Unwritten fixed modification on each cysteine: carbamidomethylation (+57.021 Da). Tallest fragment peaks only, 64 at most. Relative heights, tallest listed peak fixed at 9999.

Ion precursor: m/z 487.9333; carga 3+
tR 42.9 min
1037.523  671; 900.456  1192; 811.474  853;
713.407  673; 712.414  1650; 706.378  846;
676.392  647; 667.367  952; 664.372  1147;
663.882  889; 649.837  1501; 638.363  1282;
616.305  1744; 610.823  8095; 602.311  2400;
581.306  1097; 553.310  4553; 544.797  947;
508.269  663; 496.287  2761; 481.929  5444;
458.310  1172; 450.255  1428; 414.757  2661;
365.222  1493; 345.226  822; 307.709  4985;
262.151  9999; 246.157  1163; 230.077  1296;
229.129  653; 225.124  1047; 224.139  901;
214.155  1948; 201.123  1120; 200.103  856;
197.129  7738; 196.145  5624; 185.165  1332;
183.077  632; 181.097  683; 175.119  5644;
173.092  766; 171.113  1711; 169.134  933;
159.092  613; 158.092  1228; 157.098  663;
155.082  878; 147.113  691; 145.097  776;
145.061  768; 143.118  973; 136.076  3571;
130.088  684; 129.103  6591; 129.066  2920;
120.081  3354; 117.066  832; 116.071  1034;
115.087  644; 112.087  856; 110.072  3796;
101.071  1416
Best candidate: QIDNYVDRLVAR
Conf.: 0.99
Modified residues: none
Theoretical neutral mass: 1460.7736 Da
Backbone bonds with an ion: 11 of 11
Order not fixed by the main ion series: none
Ion assignments:
- a1+, 101.071
- imm R-NH3, 112.087
- imm Y, 136.076
- VA-CO internal, 143.118
- y1-NH3+, 158.092
- VA internal, 171.113
- y1+, 175.119
- a2+, 214.155
- b2-H2O+, 224.139
- b2-NH3+, 225.124
- y2-NH3+, 229.129
- DN internal, 230.077
- y2+, 246.157
- y5++, 307.709
- y3+, 345.226
- y6++, 365.222
- y7++, 414.757
- y4+, 458.310
- precursor-H2O+++, 481.929
- y8++, 496.287
- y9-NH3++, 544.797
- y9++, 553.310
- y10-NH3++, 602.311
- y10++, 610.823
- y11++, 667.367
- y6-NH3+, 712.414
- y7-NH3+, 811.474

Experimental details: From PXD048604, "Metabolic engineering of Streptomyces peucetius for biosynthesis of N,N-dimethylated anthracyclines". The sample comes from Streptomyces peucetius subsp. caesius. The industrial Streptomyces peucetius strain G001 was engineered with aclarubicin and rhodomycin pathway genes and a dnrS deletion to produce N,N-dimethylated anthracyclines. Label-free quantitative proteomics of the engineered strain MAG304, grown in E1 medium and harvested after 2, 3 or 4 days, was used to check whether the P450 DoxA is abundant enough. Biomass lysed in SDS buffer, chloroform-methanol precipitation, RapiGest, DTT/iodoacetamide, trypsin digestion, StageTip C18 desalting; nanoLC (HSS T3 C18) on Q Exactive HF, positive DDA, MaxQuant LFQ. The proteins had been digested by trypsin. Run on Q Exactive HF, fragmented with HCD.